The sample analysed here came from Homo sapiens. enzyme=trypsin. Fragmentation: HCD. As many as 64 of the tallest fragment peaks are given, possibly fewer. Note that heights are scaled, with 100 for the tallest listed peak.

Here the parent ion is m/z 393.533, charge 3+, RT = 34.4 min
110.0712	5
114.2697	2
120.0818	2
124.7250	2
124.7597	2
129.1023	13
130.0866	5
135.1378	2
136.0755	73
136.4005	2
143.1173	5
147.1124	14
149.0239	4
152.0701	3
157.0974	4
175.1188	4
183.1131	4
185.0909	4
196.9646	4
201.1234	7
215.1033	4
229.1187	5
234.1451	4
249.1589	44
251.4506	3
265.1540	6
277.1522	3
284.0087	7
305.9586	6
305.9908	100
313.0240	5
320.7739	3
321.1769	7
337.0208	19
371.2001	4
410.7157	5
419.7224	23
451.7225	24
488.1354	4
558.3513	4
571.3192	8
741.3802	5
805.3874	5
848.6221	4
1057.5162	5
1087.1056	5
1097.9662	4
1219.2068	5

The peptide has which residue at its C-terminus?
Lysine, i.e. K.

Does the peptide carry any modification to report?
Yes, namely oxidation on M5.

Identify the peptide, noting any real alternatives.
YIPSM(+15.99)HLSSK (very high, 99%)

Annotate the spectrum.
147.1124 is y(1), 234.1451 is y(2), 321.1769 is y(3), 571.3192 is y(5), 805.3874 is y(7), 451.7225 is y(8)(2+), 277.1522 is b(2), 129.1023 is y(1)-H2O, 130.0866 is y(1)-NH3, 419.7224 is y(8)-CH4SO(2+), 249.1589 is a(2), 110.0712 is imm H, 136.0755 is imm Y